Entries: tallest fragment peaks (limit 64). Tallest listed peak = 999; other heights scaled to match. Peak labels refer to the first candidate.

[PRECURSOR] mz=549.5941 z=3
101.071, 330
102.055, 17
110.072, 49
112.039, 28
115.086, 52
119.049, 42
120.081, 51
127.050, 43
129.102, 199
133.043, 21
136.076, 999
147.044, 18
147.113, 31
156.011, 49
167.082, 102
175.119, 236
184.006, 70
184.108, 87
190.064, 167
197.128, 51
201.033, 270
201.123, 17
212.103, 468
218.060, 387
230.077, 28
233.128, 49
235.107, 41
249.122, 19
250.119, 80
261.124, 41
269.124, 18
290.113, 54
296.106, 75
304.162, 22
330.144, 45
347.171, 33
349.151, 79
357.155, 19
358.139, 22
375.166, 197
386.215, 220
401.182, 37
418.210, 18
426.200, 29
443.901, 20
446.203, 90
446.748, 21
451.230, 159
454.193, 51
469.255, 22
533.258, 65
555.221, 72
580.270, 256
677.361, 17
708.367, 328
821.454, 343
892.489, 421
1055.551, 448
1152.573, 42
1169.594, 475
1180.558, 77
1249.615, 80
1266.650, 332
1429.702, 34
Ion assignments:
136.076: Y immonium
1169.594: y(9)
212.103: PN internal
1055.551: y(8)
892.489: y(7)
218.060: b(2)
821.454: y(6)
1266.650: y(10)
708.367: y(5)
580.270: y(4)
175.119: y(1)
375.166: YPN internal
190.064: a(2)
451.230: y(3)
446.203: PNYA internal
184.108: PN-CO internal
1249.615: y(10)-NH3
349.151: NYA internal
120.081: F immonium
233.128: YP-CO internal
1152.573: y(9)-NH3
261.124: YP internal
235.107: YA internal
1429.702: y(11)
304.162: y(2)
446.748: y(7)^2
133.043: C(cam) immonium
102.055: E immonium
Suggested sequence: GC[+57.0215]YPNYALKEFER
Est. probability: 99%
Other contenders: -
Calculated mass: 1645.7559 Da; Precursor error: +2.8 ppm; Share of listed intensity explained: 71%; Cleavages seen: 11 of 12; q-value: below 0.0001; Neutral mass: 1645.760 Da

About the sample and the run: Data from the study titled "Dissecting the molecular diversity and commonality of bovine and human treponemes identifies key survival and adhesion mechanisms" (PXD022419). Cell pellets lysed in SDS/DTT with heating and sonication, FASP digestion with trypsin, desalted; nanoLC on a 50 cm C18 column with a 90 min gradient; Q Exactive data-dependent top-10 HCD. Sample details: material: cell pellet. The protease used was trypsin. Spectra were acquired on Q Exactive.